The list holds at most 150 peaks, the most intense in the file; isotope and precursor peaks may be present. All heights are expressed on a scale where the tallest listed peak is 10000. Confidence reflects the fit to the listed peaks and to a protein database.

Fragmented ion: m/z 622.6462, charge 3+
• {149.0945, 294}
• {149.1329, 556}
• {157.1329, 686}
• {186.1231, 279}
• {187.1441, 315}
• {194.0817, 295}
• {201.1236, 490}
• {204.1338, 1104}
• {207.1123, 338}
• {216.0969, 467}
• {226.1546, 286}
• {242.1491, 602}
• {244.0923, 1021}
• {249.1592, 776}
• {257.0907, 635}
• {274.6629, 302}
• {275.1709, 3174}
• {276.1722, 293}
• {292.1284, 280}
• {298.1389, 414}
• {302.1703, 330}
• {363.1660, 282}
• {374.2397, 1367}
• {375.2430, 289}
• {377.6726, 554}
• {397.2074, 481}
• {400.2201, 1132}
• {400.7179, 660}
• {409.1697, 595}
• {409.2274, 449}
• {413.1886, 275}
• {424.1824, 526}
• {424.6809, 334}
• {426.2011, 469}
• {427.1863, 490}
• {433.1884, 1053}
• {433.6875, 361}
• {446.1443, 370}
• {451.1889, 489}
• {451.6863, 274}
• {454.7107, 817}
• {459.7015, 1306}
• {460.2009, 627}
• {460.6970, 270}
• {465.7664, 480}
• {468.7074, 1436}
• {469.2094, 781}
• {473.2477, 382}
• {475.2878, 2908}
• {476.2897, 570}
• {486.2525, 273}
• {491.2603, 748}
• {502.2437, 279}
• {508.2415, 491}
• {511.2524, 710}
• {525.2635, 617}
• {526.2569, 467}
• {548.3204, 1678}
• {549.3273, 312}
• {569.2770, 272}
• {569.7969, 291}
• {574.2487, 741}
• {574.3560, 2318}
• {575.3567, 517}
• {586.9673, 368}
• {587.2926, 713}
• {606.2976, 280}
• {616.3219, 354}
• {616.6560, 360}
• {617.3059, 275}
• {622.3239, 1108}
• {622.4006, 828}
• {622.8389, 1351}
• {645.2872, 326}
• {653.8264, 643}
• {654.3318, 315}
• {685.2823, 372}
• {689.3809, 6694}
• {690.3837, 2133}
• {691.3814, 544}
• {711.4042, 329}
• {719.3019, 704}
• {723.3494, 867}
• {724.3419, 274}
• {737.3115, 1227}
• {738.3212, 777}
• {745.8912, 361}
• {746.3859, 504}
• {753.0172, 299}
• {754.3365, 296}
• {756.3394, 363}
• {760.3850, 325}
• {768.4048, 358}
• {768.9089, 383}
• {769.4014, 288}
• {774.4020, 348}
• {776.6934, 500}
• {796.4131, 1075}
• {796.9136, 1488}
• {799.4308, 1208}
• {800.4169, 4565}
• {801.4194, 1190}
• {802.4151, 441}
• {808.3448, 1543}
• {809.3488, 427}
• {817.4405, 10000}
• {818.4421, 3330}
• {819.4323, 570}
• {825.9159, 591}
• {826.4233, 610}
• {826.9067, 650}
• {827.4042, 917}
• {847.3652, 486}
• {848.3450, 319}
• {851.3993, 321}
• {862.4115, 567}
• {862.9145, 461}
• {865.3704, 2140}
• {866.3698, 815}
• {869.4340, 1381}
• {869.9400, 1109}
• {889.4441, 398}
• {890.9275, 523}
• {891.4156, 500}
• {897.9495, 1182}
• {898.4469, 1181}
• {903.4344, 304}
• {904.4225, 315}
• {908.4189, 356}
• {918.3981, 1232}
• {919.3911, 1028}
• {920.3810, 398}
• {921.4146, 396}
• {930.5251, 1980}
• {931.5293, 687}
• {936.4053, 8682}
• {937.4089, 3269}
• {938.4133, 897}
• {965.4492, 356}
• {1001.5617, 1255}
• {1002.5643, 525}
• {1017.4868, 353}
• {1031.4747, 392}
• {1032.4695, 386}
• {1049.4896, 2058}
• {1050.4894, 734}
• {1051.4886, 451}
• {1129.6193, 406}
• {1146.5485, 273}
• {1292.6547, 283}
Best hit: AGSDDKYQAIQDVTVAGK 99%
PTMs: none
Molecular formula: C79H128N22O30
Calculated monoisotopic mass: 1864.9167 Da
Error: +0.1 ppm
Backbone bonds with an ion: 15 of 17
Source protein: Glucan-binding YG repeat protein (ABID13_002358, A0ABV2FXF9)
Position in protein: 456-473
Species: Enterocloster citroniae
Order taken from the database: D5-K6, G17-K18
Matched peaks:
186.1231 → y_2-H2O
201.1236 → internal VT
204.1338 → y_2
216.0969 → b_3
242.1491 → internal IQ
244.0923 → internal QD
275.1709 → y_3
276.1722 → y_3 13C
292.1284 → internal YQ
363.1660 → internal YQA
374.2397 → y_4
375.2430 → y_4 13C
400.2201 → y_8-H2O++
400.7179 → y_8-H2O++ 13C
409.2274 → y_8++
424.1824 → b_8-H2O++
424.6809 → b_8-H2O++ 13C
433.1884 → b_8++
433.6875 → b_8++ 13C
459.7015 → b_9-H2O++
460.2009 → b_9-H2O++ 13C
465.7664 → y_9++
468.7074 → b_9++
469.2094 → b_9++ 13C
475.2878 → y_5
476.2897 → y_5 13C
491.2603 → internal KYQA
574.2487 → b_6
574.3560 → y_6
575.3567 → y_6 13C
689.3809 → y_7
690.3837 → y_7 13C
691.3814 → y_7 13C2
719.3019 → b_7-H2O
737.3115 → b_7
738.3212 → b_7 13C
768.4048 → y_14++
768.9089 → y_14++ 13C
799.4308 → y_8-H2O
800.4169 → y_8-NH3
801.4194 → y_8-NH3 13C
817.4405 → y_8
818.4421 → y_8 13C
825.9159 → y_15++
826.4233 → y_15++ 13C
847.3652 → b_8-H2O
848.3450 → b_8-NH3
851.3993 → b_17-H2O++
865.3704 → b_8
866.3698 → b_8 13C
869.4340 → y_16++
869.9400 → y_16++ 13C
897.9495 → y_17++
898.4469 → y_17++ 13C
918.3981 → b_9-H2O
930.5251 → y_9
931.5293 → y_9 13C
936.4053 → b_9
937.4089 → b_9 13C
938.4133 → b_9 13C2
1001.5617 → y_10
1002.5643 → y_10 13C
1031.4747 → b_10-H2O
1032.4695 → b_10-H2O 13C
1049.4896 → b_10
1050.4894 → b_10 13C
1051.4886 → b_10 13C2
1129.6193 → y_11

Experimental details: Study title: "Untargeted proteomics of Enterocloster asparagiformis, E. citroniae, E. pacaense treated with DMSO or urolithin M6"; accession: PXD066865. Peptides were produced with trypsin as the protease. Which instrument? Orbitrap Fusion.